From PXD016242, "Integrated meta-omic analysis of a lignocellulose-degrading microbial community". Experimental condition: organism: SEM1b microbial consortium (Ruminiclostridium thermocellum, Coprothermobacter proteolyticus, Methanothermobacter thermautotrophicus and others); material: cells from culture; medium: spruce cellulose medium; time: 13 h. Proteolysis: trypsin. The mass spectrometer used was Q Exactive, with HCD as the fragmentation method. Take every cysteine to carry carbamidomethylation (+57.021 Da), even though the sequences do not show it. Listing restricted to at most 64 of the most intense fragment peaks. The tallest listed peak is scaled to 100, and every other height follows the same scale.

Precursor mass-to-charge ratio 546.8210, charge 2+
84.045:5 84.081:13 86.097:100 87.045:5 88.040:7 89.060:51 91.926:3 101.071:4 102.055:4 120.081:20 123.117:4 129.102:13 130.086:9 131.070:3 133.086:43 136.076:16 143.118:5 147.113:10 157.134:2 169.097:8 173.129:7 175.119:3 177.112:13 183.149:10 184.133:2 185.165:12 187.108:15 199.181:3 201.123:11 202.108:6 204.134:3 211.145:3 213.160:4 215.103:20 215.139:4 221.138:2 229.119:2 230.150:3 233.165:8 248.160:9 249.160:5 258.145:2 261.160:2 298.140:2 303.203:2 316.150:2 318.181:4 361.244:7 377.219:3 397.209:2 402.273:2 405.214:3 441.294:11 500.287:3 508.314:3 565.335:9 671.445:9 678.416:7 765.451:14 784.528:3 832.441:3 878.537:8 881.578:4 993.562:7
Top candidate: VDLSLGFITK (prob. 0.99)
Theoretical neutral mass: 1091.6227 Da
Precursor mass error: +4.4 ppm
Share of listed intensity explained: 56%
Cleavages seen: 9 of 9
Protein's organism: Methanothermobacter thermautotrophicus
Measured neutral mass: 1091.627 Da
Assigned peaks: 147.113 [y1]; 248.160 [y2]; 361.244 [y3]; 508.314 [y4]; 565.335 [y5]; 678.416 [y6]; 765.451 [y7]; 878.537 [y8]; 993.562 [y9]; 215.103 [b2]; 129.102 [y1-H2O]; 130.086 [y1-NH3]; 230.150 [y2-H2O]; 397.209 [b4-H2O]; 187.108 [a2]; 173.129 [internal LS-CO]; 201.123 [internal LS]; 215.139 [internal IT]; 229.119 [internal DL]; 233.165 [internal FI-CO]; 258.145 [internal SLG]; 261.160 [internal FI]; 298.140 [internal DLS-H2O]; 316.150 [internal DLS]; 318.181 [internal LGF]; 405.214 [internal SLGF]; 84.081 [immonium K-NH3]; 86.097 [immonium L/I]; 88.040 [immonium D]; 120.081 [immonium F]